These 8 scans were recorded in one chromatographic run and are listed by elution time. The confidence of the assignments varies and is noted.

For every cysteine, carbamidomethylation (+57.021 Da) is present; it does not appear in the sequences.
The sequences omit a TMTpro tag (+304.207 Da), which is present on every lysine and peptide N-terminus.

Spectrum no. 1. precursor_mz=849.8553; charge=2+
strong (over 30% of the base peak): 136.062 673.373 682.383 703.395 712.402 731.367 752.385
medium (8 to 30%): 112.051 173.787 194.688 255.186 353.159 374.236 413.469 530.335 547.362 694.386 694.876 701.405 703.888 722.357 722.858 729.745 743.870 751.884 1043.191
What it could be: none found

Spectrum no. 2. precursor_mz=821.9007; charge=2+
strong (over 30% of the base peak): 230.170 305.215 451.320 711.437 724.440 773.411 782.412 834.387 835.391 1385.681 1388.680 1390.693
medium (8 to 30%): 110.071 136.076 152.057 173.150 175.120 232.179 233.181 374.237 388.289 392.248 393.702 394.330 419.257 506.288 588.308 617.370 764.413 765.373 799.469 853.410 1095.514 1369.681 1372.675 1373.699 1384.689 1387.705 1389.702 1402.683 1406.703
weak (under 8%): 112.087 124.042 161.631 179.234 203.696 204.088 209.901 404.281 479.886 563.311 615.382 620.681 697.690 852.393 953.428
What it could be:
#1 NSGSDS[+79.9663]PYK (80%)
Ion assignments:
  136.076 imm Y
  305.215 cleaved tag
  419.257 b1
  451.320 y1
  506.288 b2
  563.311 b3
  711.437 y3
  765.373 b5
  834.387 b6-98

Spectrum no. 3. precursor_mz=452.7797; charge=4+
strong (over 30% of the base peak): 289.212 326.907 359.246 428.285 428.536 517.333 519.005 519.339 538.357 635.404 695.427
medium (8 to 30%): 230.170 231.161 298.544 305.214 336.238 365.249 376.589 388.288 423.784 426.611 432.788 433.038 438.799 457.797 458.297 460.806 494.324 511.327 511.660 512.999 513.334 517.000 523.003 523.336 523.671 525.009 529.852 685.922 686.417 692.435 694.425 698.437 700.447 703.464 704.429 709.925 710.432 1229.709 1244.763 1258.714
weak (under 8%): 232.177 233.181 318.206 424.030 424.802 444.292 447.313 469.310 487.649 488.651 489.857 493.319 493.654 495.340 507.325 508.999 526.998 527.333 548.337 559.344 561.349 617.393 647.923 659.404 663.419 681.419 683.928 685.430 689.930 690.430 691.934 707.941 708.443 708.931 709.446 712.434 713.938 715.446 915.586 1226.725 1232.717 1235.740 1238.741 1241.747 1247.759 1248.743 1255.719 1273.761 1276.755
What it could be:
#1 RKIS[+79.9663]PSK (35%)
Ion assignments:
  231.161 b1^2
  298.544 b2^3
  305.214 cleaved tag
  318.206 y3^2
  336.238 b3^3
  428.285 precursor-98^4
  428.536 precursor-98^4+i
  438.799 b2-17^2
  447.313 b2^2
  495.340 b3-17^2
  538.357 y2
  617.393 y3-18
  635.404 y3
  704.429 y4-98

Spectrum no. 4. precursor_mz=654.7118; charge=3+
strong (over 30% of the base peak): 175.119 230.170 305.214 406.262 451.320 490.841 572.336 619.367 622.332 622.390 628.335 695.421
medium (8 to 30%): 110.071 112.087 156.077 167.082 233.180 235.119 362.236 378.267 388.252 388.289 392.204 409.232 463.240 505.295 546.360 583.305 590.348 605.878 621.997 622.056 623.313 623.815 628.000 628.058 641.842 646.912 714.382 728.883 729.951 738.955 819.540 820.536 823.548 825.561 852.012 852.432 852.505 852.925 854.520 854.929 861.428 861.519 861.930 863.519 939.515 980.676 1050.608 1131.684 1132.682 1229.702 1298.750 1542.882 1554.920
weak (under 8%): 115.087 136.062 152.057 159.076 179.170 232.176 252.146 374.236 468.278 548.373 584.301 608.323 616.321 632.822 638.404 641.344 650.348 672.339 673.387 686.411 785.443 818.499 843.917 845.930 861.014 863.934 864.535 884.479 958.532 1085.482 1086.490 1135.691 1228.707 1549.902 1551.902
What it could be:
#1 TPS[+79.9663]PSQPKK (35%)
Ion assignments:
  305.214 cleaved tag
  378.267 a1
  406.262 b1
  451.320 y1
  490.841 y3^2
  546.360 y4-17^2
  572.336 b3-98
  622.056 precursor-98^3
  622.390 precursor-98^3+i
  638.404 y6-17^2
  646.912 y6^2
  729.951 y8-98^2
  884.479 b6-98
  980.676 y3

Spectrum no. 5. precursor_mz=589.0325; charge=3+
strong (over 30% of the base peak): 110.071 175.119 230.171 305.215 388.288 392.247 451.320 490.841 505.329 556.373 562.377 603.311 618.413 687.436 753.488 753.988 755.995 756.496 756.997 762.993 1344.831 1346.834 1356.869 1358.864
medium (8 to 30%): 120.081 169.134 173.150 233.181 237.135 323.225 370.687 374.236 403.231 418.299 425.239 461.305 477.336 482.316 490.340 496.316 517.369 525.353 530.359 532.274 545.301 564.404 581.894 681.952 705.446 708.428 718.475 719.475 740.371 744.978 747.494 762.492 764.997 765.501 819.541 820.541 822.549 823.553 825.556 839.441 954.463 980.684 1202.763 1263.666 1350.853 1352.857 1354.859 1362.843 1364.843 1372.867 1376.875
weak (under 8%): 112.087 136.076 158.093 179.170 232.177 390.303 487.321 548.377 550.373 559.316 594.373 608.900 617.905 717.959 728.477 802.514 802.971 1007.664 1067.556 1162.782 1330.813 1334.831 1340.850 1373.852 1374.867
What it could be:
#1 SLLS[+79.9663]PKK (50%)
Ion assignments:
  305.215 cleaved tag
  392.247 b1
  451.320 y1
  477.336 a2
  487.321 b2-18
  490.841 y3^2
  505.329 b2
  525.353 y4-98^2
  556.373 precursor-98^3
  581.894 y5-98^2
  608.900 b6-98^2
  618.413 b3
  687.436 y6^2
  980.684 y3
  1162.782 y5-98
  1373.852 y6
  1374.867 y6+i

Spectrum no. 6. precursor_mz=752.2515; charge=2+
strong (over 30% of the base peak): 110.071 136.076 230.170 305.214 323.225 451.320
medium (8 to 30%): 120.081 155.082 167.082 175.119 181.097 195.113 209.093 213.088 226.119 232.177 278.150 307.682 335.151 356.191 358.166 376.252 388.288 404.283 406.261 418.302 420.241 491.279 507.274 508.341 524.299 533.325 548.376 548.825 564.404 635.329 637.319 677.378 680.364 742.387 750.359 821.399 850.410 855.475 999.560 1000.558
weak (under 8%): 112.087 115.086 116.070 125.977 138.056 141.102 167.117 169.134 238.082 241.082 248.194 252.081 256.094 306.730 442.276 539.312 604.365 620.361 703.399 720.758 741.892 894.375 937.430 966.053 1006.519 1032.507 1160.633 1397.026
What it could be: no reliable match

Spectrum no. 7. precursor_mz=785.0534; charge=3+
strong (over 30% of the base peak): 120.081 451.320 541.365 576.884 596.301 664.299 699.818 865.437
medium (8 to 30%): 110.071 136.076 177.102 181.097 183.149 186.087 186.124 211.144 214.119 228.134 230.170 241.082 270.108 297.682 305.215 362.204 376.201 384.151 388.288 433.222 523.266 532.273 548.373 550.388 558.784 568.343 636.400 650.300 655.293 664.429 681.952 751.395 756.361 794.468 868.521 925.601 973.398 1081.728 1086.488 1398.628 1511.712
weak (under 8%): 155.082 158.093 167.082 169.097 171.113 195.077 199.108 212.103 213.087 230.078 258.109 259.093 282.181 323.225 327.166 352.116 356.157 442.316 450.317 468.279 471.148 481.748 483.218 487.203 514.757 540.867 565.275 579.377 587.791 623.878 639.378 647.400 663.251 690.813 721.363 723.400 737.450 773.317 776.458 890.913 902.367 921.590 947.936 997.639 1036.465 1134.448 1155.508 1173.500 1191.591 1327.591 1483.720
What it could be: unknown

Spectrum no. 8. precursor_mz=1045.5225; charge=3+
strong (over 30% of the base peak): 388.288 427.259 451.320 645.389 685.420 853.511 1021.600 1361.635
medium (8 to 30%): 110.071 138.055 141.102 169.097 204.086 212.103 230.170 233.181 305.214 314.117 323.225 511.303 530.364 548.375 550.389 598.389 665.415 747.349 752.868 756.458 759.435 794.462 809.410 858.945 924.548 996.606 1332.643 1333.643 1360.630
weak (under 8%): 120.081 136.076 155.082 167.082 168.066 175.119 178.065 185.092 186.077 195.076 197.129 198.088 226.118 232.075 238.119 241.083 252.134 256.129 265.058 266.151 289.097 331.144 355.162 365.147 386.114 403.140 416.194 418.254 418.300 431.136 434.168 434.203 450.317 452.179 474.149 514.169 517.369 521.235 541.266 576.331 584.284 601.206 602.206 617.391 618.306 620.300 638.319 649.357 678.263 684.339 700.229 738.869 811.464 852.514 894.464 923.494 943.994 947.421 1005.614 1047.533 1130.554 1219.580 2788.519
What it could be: unassigned

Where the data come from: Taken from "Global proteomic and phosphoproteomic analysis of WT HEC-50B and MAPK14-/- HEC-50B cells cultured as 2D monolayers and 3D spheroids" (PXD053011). Taxon: Homo sapiens. Sample details: strain: HEC-50B; material: cells; time: 12 days culture; extract: phosphopeptides (Fe-NTA enrichment); mixed conditions: wild type and MAPK14 knockout, 2D monolayer and 3D spheroid; fraction: 1. Peptides were produced with trypsin as the protease. How were the spectra acquired? On Orbitrap Exploris 480, using HCD.